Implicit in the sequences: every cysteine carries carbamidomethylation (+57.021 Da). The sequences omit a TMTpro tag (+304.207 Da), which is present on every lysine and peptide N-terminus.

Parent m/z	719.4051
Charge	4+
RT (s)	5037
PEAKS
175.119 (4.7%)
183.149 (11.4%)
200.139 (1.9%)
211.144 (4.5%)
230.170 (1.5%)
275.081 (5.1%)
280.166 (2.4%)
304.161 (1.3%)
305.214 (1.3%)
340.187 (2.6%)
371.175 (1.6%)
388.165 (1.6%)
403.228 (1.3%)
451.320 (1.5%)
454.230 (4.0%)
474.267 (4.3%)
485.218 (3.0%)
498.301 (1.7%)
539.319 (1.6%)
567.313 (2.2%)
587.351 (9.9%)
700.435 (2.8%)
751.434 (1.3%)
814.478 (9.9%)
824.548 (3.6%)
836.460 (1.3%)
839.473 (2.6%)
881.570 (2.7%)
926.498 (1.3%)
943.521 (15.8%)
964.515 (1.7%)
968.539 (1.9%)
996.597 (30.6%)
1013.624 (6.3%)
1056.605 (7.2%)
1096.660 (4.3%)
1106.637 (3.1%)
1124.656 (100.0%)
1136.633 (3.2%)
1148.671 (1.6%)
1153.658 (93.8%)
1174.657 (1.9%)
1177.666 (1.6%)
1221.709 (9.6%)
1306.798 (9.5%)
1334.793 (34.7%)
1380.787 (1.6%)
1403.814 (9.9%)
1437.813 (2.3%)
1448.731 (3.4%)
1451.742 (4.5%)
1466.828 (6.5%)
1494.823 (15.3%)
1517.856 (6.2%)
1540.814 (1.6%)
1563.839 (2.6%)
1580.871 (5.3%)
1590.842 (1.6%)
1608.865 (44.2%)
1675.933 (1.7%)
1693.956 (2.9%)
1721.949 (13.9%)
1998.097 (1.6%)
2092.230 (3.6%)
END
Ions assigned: 175.119 = y1+, 304.161 = y2+, 403.228 = y3+, 474.267 = y4+, 587.351 = y5+, 700.435 = y6+, 814.478 = y7+, 943.521 = y8+, 1056.605 = y9+, 1153.658 = y10+, 1380.787 = y12+, 1540.814 = y13+, 824.548 = b2+, 881.570 = b3+, 996.597 = b4+, 1124.656 = b5+, 1221.709 = b6+, 1334.793 = b7+, 1494.823 = b8+, 1608.865 = b9+, 1721.949 = b10+, 926.498 = y8-NH3+, 1136.633 = y10-NH3+, 1106.637 = b5-H2O+, 1590.842 = b9-H2O+, 1096.660 = a5+, 1306.798 = a7+, 1466.828 = a8+, 1580.871 = a9+, 1693.956 = a10+, 1437.813 = prec++, 183.149 = PL-CO internal, 211.144 = PL internal, 275.081 = CN internal, 340.187 = PIE internal, 371.175 = PLC internal, 388.165 = LCN internal, 454.230 = DQPL internal, 485.218 = PLCN internal, 567.313 = PIENI internal, 305.214 = intact tag
Possible peptides:
- SKGDQPLCNIPIENILAVER (confident)
Modified residues: only the fixed ones
Molecular formula: C113[13C]14H214N30[15N]4O38S
Explained intensity: 88%
Cleavages seen: 18 of 19
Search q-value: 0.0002
From protein: Ras GTPase-activating protein 3 (Rasa3, Q9QYJ2)
Neutral mass: 2873.591 Da
Stretches of unproven order: S1-K2

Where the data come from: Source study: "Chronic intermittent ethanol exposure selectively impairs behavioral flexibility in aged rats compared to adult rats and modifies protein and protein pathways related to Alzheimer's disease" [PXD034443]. Biological source: Rattus norvegicus. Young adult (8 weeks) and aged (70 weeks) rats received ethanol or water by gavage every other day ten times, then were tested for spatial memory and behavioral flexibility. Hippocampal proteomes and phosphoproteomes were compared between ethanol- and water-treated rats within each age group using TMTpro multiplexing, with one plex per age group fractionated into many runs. Sample details: material: hippocampus; time: aged (70 weeks old at start); tmt mix: ethanol gavage and water gavage rats; fraction: 6. Enzyme: trypsin. The experiment used Q Exactive HF as its mass spectrometer.